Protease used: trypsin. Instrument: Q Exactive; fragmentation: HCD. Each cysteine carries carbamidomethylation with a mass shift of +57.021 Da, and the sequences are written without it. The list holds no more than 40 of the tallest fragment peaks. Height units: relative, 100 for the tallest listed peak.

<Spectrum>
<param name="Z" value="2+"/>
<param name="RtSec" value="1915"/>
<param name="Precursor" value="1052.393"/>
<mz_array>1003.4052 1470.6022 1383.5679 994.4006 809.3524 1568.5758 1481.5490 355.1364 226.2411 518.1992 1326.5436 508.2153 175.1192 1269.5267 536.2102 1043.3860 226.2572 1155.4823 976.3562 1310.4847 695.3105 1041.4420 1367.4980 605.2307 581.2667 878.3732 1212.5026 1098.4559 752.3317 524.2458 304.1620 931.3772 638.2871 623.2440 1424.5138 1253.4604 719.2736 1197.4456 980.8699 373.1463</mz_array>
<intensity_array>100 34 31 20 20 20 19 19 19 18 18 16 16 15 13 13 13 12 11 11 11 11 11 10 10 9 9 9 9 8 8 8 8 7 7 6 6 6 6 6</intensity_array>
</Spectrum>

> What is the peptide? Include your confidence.
SGGGGGYSGGGGGGYS[+79.9663]GGGGGGYER, 99%

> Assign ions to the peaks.
  175.1192 y1
  304.1620 y2
  355.1364 b6-H2O
  373.1463 b6
  508.2153 a7
  518.1992 b7-H2O
  524.2458 y4
  536.2102 b7
  581.2667 y5
  605.2307 b8-H2O
  623.2440 b8
  638.2871 y6
  695.3105 y7
  719.2736 b10-H2O
  752.3317 y8
  809.3524 y9
  878.3732 y10-H3PO4
  931.3772 y23-H3PO4++
  976.3562 y10
  1003.4052 parent-H3PO4++
  1041.4420 y11-H3PO4
  1043.3860 parent-H2O++
  1098.4559 y12-H3PO4
  1155.4823 y13-H3PO4
  1197.4456 b16-H3PO4
  1212.5026 y14-H3PO4
  1253.4604 y13
  1269.5267 y15-H3PO4
  1310.4847 y14
  1326.5436 y16-H3PO4
  1367.4980 y15
  1383.5679 y17-H3PO4
  1424.5138 y16
  1470.6022 y18-H3PO4
  1481.5490 y17
  1568.5758 y18

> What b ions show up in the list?
b6, b7 and b8.

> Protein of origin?
Glycine-rich RNA-binding protein 8 (RBG8, Q03251), residues 103 to 127.